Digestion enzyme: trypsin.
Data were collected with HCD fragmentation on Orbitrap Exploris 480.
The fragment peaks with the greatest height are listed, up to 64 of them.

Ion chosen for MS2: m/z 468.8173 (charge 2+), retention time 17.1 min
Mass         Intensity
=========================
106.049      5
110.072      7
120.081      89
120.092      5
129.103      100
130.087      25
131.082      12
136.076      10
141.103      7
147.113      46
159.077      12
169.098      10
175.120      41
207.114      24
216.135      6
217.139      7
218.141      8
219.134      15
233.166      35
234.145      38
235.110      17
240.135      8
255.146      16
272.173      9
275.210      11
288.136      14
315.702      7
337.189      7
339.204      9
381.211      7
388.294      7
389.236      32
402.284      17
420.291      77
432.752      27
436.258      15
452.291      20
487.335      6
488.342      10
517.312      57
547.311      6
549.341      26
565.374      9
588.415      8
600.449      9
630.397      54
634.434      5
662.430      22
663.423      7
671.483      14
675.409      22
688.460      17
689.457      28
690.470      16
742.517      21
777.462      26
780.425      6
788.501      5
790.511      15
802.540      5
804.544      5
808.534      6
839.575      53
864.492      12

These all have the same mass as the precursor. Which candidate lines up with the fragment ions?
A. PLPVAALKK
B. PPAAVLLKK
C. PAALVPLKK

It's B: PPAAVLLKK.

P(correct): 0.99
Interpreted peaks:
129.103,y1-18
130.087,y1-17
147.113,y1
240.135,internal PAA
275.210,y2
337.189,b4
339.204,internal PAAV
388.294,y3
420.291,y8(2+)
436.258,b5
452.291,internal PAAVL
549.341,b6
565.374,internal PAAVLL
600.449,y5
634.434,a7
662.430,b7
671.483,y6
742.517,y7
790.511,b8
839.575,y8